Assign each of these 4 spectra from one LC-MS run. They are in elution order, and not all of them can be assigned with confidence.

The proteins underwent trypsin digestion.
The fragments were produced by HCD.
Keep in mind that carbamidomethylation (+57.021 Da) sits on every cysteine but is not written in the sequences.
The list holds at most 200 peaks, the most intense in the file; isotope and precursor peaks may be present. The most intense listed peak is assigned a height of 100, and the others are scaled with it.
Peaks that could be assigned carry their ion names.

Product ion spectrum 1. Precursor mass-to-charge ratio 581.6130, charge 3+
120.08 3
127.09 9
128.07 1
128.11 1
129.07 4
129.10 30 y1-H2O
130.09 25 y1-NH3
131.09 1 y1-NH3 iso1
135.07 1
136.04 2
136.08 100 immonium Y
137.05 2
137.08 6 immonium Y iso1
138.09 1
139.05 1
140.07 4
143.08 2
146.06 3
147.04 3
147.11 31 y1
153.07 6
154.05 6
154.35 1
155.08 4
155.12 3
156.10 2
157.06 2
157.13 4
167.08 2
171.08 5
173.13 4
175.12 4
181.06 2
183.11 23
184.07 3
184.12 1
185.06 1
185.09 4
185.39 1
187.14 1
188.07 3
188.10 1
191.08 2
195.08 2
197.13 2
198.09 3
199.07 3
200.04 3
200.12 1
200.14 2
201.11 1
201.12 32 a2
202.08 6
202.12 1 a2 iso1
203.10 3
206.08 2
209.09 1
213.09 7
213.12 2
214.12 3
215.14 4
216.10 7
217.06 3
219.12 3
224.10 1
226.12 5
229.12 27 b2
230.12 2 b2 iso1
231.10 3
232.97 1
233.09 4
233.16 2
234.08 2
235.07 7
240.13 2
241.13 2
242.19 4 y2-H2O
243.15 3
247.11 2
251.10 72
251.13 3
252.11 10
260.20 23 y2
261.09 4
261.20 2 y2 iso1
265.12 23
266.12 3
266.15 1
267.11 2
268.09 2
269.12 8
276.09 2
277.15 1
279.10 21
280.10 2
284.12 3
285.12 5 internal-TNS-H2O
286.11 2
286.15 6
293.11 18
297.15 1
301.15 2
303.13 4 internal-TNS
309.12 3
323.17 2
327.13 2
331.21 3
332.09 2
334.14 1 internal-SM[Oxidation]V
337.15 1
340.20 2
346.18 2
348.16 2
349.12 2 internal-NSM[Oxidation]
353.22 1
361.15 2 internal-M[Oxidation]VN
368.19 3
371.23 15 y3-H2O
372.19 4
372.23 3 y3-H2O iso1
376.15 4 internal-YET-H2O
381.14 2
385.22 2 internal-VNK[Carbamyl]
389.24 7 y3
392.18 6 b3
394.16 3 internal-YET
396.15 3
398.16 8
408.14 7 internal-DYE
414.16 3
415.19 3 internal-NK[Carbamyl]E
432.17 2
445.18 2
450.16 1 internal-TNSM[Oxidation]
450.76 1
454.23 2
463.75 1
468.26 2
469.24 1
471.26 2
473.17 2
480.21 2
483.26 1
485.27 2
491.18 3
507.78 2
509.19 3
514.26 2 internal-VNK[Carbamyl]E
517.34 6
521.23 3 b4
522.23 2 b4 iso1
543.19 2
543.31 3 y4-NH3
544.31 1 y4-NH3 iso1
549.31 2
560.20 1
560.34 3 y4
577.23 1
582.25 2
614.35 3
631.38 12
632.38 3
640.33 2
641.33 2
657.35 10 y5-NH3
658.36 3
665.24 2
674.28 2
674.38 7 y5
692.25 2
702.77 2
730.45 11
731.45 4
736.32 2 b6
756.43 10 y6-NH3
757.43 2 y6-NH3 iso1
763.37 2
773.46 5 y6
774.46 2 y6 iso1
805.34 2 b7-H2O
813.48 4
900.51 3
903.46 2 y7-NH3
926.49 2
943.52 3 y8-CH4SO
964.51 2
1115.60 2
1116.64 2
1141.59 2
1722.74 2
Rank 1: IDYETNSM[Oxidation]VNK[Carbamyl]EIK
Match confidence: highly likely
Runners-up: none
Mass error: -1.2 ppm | Matched intensity: 42%

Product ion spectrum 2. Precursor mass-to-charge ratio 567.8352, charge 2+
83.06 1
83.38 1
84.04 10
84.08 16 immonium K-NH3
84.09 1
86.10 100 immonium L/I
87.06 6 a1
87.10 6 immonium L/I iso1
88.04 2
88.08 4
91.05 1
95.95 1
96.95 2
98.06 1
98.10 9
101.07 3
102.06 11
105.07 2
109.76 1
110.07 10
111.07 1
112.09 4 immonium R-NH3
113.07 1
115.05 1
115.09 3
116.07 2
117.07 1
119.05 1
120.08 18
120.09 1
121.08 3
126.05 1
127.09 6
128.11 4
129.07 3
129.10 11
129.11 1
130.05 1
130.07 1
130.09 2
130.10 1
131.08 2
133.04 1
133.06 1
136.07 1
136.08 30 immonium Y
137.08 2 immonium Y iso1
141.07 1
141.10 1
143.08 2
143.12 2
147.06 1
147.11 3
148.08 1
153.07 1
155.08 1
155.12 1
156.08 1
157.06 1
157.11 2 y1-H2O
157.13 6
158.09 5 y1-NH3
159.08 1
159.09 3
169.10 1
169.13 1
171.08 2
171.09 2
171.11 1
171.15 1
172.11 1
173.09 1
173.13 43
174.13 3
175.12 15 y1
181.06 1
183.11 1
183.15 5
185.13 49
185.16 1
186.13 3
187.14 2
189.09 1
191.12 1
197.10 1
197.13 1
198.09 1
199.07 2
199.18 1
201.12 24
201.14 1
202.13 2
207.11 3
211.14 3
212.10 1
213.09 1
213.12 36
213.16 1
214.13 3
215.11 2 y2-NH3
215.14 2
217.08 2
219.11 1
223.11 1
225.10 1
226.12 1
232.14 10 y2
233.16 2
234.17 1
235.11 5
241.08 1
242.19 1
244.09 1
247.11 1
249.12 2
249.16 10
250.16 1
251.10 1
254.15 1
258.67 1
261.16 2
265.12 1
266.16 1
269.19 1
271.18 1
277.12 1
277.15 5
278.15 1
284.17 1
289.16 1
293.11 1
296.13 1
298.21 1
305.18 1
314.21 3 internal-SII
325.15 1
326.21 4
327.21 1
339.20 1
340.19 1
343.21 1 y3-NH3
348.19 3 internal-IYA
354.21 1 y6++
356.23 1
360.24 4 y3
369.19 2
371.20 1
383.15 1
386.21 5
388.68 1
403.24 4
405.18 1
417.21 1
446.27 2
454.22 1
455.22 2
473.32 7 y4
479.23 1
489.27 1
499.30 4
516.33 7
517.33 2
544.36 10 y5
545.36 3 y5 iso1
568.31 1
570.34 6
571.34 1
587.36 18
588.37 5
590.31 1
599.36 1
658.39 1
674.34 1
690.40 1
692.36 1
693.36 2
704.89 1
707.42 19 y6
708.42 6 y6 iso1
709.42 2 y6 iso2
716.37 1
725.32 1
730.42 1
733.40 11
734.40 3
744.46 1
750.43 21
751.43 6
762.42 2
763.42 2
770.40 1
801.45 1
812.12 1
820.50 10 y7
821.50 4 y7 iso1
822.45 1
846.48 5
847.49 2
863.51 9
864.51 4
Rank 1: NSIIYALKGR
Match confidence: about even
Runners-up: NSILYALKGR (about even)

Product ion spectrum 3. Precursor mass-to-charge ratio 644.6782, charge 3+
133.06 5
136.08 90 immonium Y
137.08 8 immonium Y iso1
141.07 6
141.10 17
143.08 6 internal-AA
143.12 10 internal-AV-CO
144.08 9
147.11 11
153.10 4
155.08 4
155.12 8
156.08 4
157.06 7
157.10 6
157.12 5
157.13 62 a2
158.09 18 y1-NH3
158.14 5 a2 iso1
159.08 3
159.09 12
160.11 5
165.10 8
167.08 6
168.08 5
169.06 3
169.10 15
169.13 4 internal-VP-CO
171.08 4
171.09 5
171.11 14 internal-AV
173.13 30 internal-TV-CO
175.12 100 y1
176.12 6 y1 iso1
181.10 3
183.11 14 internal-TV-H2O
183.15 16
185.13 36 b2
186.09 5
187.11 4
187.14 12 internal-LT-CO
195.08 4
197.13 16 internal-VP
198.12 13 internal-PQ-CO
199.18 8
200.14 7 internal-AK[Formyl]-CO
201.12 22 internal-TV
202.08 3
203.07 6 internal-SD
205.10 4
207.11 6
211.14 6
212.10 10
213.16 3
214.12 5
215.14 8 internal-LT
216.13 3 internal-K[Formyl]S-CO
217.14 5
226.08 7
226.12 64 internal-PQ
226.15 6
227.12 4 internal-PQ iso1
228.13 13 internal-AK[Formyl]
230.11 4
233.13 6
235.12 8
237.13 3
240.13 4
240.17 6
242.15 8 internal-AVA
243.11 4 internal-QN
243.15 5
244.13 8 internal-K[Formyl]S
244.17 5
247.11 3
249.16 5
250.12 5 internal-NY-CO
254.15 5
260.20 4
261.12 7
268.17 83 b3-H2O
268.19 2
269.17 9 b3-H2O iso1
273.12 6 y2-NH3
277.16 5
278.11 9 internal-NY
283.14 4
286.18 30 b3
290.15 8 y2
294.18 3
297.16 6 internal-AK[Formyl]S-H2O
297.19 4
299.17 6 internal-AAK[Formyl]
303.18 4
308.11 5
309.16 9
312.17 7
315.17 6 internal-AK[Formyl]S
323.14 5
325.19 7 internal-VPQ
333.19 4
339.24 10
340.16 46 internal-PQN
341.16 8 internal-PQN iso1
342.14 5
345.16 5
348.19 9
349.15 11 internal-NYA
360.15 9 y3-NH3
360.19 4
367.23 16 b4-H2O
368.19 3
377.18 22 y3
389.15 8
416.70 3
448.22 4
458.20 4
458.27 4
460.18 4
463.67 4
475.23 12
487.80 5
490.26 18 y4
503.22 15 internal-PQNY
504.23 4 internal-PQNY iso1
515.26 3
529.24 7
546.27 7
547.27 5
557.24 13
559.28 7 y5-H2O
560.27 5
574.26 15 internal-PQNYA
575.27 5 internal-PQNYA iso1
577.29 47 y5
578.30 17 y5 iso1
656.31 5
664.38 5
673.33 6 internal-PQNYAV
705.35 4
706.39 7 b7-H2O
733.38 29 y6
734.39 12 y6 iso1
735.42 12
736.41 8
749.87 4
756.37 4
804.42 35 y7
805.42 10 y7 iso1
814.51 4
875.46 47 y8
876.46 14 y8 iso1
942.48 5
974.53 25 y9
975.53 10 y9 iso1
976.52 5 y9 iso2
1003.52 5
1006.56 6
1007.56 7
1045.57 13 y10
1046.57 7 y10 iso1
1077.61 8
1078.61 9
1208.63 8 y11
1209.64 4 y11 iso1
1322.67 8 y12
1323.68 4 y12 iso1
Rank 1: ALTVPQNYAVAAK[Formyl]SLSDR
Match confidence: highly likely
Runners-up: none
Mass error: +0.8 ppm | Matched intensity: 69%

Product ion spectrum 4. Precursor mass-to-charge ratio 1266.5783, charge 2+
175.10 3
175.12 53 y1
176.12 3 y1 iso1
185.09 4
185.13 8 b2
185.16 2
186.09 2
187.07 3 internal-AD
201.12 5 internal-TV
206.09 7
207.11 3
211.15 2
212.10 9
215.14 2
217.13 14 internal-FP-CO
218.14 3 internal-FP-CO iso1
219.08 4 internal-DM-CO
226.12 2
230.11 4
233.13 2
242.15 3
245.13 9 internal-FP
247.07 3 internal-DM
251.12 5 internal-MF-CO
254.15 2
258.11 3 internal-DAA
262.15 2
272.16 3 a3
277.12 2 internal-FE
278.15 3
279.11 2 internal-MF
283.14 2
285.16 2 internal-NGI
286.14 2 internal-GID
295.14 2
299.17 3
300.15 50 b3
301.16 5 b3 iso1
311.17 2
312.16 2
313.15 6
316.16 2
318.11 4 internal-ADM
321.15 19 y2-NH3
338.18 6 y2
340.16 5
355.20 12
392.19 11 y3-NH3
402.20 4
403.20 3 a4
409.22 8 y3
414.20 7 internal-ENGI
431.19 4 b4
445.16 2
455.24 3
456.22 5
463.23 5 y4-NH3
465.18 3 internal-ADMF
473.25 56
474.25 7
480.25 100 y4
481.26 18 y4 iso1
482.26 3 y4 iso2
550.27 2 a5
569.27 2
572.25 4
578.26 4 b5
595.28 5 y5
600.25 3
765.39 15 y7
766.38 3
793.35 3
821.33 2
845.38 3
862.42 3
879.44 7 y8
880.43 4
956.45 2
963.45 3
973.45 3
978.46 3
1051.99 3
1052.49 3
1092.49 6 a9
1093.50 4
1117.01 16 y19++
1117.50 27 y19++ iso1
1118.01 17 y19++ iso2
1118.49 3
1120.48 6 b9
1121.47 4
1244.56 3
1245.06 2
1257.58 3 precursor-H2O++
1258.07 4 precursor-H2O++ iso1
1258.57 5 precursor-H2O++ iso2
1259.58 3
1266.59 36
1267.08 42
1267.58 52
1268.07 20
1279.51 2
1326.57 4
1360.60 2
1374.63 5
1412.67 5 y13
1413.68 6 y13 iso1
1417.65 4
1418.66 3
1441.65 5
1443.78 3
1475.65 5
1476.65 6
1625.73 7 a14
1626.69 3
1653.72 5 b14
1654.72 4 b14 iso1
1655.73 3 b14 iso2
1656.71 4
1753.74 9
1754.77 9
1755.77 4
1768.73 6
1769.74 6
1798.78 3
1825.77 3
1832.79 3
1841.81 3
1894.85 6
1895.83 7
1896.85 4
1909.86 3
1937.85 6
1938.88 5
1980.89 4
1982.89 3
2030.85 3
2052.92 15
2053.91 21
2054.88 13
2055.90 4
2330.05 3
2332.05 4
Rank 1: IADMFPFFEGTVFENGIDAAYR with a sodium ion in place of a proton (+21.982 Da) (unlocalised)
Match confidence: highly likely
Runners-up: none